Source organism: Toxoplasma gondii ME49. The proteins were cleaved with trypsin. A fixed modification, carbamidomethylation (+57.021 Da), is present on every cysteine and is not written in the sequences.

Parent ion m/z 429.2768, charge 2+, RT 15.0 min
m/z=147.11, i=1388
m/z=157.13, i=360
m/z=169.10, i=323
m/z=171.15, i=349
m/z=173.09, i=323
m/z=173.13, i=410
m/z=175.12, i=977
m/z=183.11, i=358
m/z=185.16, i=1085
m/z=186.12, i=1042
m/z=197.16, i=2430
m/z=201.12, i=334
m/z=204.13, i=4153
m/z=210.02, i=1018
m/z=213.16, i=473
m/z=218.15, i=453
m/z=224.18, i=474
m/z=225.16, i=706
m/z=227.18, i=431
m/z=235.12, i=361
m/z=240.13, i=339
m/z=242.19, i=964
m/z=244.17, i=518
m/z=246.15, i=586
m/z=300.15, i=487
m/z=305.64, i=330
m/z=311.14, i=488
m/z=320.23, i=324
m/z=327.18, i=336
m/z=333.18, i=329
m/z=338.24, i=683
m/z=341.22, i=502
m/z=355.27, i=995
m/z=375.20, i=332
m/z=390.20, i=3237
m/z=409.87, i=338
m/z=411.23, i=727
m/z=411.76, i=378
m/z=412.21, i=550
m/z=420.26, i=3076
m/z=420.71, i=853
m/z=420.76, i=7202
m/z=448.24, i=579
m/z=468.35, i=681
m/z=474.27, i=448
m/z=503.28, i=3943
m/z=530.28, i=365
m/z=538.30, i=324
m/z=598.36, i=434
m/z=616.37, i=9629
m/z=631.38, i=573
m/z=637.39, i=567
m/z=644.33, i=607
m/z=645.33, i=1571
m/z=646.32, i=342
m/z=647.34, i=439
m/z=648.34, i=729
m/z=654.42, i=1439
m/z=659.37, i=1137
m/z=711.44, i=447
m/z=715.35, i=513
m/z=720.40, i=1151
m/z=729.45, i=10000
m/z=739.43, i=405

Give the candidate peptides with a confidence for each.
KLLLGEGK [0.99]

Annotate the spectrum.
{"147.11": "y1", "204.13": "y2", "333.18": "y3", "390.20": "y4", "503.28": "y5", "616.37": "y6", "729.45": "y7", "242.19": "b2", "355.27": "b3", "468.35": "b4", "654.42": "b6", "711.44": "b7", "186.12": "y2-H2O", "598.36": "y6-H2O", "224.18": "b2-H2O", "225.16": "b2-NH3", "338.24": "b3-NH3", "637.39": "b6-NH3", "420.76": "precursor-NH3^2", "227.18": "int LL", "300.15": "int LGE"}

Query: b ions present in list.
b2, b3, b4, b6 and b7.

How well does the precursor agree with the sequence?
Compared with the calculated m/z (429.2764), the error amounts to +1.0 ppm.